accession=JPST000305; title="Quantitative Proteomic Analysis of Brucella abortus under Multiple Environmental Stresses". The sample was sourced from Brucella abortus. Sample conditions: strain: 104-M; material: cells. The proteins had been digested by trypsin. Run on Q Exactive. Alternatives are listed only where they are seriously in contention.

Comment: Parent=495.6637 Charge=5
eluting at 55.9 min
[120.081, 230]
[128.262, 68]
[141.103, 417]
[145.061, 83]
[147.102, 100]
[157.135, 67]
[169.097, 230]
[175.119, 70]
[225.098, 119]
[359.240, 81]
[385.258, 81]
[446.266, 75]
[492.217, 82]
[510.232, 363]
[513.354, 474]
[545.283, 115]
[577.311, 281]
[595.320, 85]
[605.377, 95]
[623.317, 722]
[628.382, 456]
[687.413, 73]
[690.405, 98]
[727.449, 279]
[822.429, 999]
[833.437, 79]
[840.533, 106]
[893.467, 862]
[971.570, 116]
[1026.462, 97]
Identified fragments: 513.354 y4, 628.382 y5 +D, 727.449 y6 +V, 840.533 y7 +L, 971.570 y8 +M, 833.437 y15(2+), 225.098 b2 +SH, 510.232 b5 +GLD, 623.317 b6 +I, 492.217 b5-H2O, 595.320 a6
Sequence: SHGLDIVSGGTDNHLMLVDLRPK 0.90
Modifications: none; Chemical formula: C106H176N32O34S; Calculated monoisotopic mass: 2473.2747 Da; Error: +3.0 ppm; Intensity explained: 41%; Backbone bonds with an ion: 9 of 22; Protein: Serine hydroxymethyltransferase (glyA, Q57DY5); Residues: 315-337; Taxon: Brucella abortus; Residues the ladder does not order: S1-H2, G3-D5, V7-S8, G9-L15, L20-K23